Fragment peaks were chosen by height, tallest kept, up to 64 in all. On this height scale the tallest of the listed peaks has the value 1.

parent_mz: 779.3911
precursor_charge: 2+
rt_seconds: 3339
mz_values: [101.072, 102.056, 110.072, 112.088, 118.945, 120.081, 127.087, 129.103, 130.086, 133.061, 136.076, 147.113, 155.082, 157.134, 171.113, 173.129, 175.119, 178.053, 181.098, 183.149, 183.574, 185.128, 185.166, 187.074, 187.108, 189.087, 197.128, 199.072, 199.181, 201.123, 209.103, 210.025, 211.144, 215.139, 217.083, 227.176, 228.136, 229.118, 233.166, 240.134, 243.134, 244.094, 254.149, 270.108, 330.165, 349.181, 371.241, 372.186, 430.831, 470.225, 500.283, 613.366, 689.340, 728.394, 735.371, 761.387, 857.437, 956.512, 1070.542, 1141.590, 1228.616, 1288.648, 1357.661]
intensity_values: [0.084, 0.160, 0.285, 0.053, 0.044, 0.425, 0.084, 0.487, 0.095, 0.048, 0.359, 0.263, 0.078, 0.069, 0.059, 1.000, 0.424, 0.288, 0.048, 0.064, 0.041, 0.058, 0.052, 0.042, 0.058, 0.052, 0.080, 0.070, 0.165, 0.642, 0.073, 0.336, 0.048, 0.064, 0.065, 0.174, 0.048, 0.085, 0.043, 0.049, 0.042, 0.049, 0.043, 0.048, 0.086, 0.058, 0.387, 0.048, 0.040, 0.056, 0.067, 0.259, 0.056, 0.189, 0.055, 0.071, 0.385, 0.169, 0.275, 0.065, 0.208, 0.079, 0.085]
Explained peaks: 175.119 is y1, 371.241 is y3, 500.283 is y4, 613.366 is y5, 728.394 is y6, 857.437 is y7, 956.512 is y8, 1070.542 is y9, 1141.590 is y10, 1228.616 is y11, 1357.661 is y12, 201.123 is b2, 330.165 is b3, 470.225 is b5-H2O, 173.129 is a2, 189.087 is int(ES-CO), 197.128 is int(PV), 199.072 is int(ES-H2O), 215.139 is int(LE-CO), 217.083 is int(ES), 229.118 is int(VE), 243.134 is int(LE), 372.186 is int(SANV), 102.056 is E immonium, 112.088 is R-NH3 immonium
Rank 1: SLESANVEDLEPVR
Chance of being right: 0.99
PTMs: none | Calculated monoisotopic mass: 1556.7682 Da | Error: -0.4 ppm | Intensity explained: 53% | Backbone bonds with an ion: 11 of 13 | Measured neutral mass: 1556.768 Da

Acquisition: Sample species: Homo sapiens. The sample: material: colon tissue; method: LC-MS/MS, Q Exactive HF. The data were collected using HCD fragmentation.